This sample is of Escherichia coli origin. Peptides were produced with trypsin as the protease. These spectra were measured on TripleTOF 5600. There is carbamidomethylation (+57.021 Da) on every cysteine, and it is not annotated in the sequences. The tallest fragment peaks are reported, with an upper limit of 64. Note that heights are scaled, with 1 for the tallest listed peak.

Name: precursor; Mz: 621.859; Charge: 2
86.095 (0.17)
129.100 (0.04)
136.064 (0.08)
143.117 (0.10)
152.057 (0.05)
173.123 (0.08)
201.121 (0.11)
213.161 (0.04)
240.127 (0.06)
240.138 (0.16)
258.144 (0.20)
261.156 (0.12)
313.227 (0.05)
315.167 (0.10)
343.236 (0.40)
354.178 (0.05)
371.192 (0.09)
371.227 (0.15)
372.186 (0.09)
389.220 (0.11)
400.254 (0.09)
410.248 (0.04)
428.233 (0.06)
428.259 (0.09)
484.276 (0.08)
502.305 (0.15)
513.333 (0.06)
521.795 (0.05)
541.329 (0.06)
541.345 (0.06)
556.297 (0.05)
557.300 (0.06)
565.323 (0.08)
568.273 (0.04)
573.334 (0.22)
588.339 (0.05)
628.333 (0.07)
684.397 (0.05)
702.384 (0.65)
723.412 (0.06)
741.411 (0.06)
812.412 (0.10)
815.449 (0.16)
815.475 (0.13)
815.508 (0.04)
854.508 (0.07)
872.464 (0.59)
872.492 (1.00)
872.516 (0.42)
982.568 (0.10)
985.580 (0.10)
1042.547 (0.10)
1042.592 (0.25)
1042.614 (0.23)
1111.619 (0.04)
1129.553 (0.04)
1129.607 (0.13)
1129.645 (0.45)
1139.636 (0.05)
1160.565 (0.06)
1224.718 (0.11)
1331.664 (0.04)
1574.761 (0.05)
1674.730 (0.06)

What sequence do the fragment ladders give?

Precursor record: m/z 621.859 | charge 2+ | neutral mass 1241.703 Da.

y ions read from the C-terminal end; the starting point is water plus a proton (19.018):
y2 261.156: +242.138 = a gap (could be E + L/I, or K + N, in either order)
y3 389.220: +128.064 = Q
y4 502.305: +113.085 = L/I
y5 573.334: +71.029 = A
y6 702.384: +129.050 = E
y7 815.449: +113.065 = L/I
y(n) 1042.592: +227.143 = a gap (could be A + R, or L/I + N, or Q + V, in either order)
y(n) 1129.607: +87.015 = S
Delta mass, final y ion to intact peptide (MH+): 113.10 = L/I

Beginning at a proton (1.007), read the b ions from the N-terminus:
b2 201.121: +200.114 = a gap (could be L/I + S, or T + V, in either order)
b3 258.144: +57.023 = G
b4 371.227: +113.083 = L/I
b6 541.329: +170.102 = a gap (could be A + V, or G + L/I, in either order)
b8 741.411: +200.082 = a gap (could be A + E, in either order)
b9 854.508: +113.097 = L/I
b10 982.568: +128.060 = Q
The whole peptide (MH+ - H2O) lies 242.13 above the last b ion, matching a gap (could be E + L/I, or K + N, in either order)

b 371.227 plus y 815.449 differs from the neutral mass plus two protons by 57.04 = G

So far the sequence reads LSGLGLEALQ{242.138}, with masses in place of the unread parts. L is written for L/I.

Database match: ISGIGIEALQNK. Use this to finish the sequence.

- NK: calculated 242.138, observed 242.138
Peptide mass: 1241.698 Da (calculated).

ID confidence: very strong, 99%
What each peak is: 261.156 is y2; 389.220 is y3; 502.305 is y4; 573.334 is y5; 702.384 is y6; 815.449 is y7; 872.492 is y8; 985.580 is y9; 1042.592 is y10; 521.795 is y10^2; 1129.607 is y11; 565.323 is y11^2; 201.121 is b2; 258.144 is b3; 371.227 is b4; 541.329 is b6; 741.411 is b8; 854.508 is b9; 982.568 is b10; 372.186 is y3-NH3; 428.233 is y8-NH3^2; 484.276 is y9-H2O^2; 1111.619 is y11-H2O; 240.138 is b3-H2O; 723.412 is b8-H2O; 343.236 is a4; 315.167 is int(SGIG); 371.192 is int(GIEA); 86.095 is imm(L/I)